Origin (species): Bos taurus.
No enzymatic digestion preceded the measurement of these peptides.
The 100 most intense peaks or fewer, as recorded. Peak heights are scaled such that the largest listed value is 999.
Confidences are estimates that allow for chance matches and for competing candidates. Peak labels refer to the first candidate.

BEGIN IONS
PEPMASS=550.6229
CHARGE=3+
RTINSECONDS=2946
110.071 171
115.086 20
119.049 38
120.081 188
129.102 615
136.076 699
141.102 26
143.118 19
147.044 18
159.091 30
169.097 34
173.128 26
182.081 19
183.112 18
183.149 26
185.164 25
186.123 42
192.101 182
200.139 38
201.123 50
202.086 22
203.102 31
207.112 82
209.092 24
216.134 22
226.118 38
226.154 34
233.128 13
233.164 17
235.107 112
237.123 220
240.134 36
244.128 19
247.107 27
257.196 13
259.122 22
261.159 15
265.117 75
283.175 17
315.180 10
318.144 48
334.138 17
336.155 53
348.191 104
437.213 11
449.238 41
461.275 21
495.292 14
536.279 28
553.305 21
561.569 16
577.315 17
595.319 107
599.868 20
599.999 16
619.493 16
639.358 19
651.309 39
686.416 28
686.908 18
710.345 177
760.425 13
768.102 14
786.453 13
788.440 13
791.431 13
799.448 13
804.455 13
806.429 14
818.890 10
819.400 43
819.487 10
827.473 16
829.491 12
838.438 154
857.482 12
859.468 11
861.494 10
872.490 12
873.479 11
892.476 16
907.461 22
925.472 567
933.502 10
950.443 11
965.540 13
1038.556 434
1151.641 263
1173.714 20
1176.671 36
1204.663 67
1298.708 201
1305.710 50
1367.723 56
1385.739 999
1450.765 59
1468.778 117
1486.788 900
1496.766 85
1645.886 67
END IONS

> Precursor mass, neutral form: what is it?
The calculation (m/z − 1.00728) × 3 returns 1648.847 Da.

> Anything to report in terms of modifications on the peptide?
No, nothing to report.

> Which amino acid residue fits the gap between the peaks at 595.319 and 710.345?
Spacing 115.026 -> aspartate (D), residue mass 115.027.

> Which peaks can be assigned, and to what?
y1 (182.081), y5 (595.319), y6 (710.345), y7 (838.438), y8 (925.472), y9 (1038.556), y10 (1151.641), y11 (1298.708), y12 (1385.739), y13 (1486.788), b2 (265.117), b13 (1468.778), y8-H2O (907.461), y12-H2O (1367.723), b2-H2O (247.107), b3-H2O (334.138), b13-H2O (1450.765), a2 (237.123), int(LS-CO) (173.128), int(LS-H2O) (183.112), int(LS) (201.123), int(SF-CO) (207.112), int(SK) (216.134), int(FL-CO) (233.164), int(SF) (235.107), int(KD) (244.128), int(FL) (261.159), int(TSF-H2O) (318.144), int(TSF) (336.155), int(SFL) (348.191), int(TSFL) (449.238), int(SFLL) (461.275), F immonium (120.081), Y immonium (136.076)

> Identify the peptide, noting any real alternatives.
YTSFLLSKDGRTVY
Match confidence: 0.99